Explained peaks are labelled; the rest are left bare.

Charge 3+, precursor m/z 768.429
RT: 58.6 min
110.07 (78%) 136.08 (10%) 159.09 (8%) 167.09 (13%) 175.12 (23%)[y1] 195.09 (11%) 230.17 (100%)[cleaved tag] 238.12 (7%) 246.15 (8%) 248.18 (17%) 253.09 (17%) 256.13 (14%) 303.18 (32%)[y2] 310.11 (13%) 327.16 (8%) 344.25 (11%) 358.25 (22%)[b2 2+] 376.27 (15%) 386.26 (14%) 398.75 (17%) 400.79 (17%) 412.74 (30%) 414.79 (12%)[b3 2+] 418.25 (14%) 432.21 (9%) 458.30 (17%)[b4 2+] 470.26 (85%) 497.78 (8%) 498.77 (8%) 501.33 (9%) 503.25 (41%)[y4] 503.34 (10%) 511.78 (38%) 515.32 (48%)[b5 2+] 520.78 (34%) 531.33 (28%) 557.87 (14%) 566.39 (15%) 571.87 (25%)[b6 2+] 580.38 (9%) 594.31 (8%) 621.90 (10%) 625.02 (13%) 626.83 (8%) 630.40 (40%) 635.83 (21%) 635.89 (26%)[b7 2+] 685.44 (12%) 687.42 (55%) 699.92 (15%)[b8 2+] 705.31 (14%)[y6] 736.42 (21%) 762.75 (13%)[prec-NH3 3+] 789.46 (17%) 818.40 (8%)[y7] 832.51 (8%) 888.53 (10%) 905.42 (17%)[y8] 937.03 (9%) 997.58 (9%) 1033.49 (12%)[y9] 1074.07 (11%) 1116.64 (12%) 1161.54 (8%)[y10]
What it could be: {"(tmt)-K(tmt)QISNLQQSISDAEQR": 0.99}
Share of listed intensity explained: 34%
Bonds covered: 12 of 15
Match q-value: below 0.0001
Measured neutral mass: 2302.265 Da
Residues whose order the peaks leave open: K1-Q2, S11-D12, A13-E14

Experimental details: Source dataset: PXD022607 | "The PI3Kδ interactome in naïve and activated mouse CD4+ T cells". This one is from Mus musculus. The sample: material: CD4+ T cell blasts; extract: streptavidin affinity purification; mixed: p110δ-AviTag vs control pull-down, unstimulated vs TCR-stimulated. Proteins were digested with trypsin. Acquisition details: instrument Q Exactive Plus, fragmentation HCD.